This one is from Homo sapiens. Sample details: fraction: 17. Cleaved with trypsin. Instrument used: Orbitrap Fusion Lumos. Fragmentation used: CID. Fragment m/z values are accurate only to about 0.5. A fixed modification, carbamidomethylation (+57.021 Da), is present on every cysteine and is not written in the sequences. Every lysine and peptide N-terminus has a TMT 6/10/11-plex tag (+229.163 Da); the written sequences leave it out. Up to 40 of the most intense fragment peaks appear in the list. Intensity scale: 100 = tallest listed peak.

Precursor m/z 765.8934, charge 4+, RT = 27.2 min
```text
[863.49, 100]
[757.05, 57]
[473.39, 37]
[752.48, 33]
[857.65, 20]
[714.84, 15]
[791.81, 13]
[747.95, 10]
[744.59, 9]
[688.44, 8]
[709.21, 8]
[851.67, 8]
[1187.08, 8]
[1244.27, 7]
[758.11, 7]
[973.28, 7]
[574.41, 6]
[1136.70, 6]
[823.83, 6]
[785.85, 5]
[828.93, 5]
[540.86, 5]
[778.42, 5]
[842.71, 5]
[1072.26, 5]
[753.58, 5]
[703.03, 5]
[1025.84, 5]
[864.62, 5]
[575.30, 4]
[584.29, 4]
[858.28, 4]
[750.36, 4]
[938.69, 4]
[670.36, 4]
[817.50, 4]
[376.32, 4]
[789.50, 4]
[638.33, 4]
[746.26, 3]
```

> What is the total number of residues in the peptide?
Its length is 23 residues.

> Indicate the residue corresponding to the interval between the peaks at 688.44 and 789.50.
For a gap of 101.06, the match is threonine (T), with residue mass 101.05.

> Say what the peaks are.
y1 at 376.32 | y2 at 473.39 | y3 at 574.41 | y4 at 688.44 | y5 at 789.50 | y8^2+ at 703.03 | y10^2+ at 817.50 | y12^2+ at 938.69 | y14^2+ at 1025.84 | b6 at 750.36 | b14^2+ at 778.42 | b15^2+ at 828.93 | b17^2+ at 1072.26 | b18^2+ at 1136.70 | b19^2+ at 1187.08 | b20^2+ at 1244.27 | y4-H2O at 670.36 | y9-H2O^2+ at 744.59 | b11-H2O^2+ at 584.29

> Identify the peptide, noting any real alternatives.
{"ASTSSSSSSSSNQQTEKETNTPK": "99%"}

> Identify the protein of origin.
Ubiquitin-conjugating enzyme E2 E1 (UBE2E1, P51965), residues 8 to 30.

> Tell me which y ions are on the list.
y1, y2, y3, y4, y5, y8, y10, y12 and y14.

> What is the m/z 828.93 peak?
The signal at m/z 828.93 is annotated b15^2+: the first 15 residues (ASTSSSSSSSSNQQT), charge 2+.

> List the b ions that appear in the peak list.
b6, b14, b15, b17, b18, b19 and b20.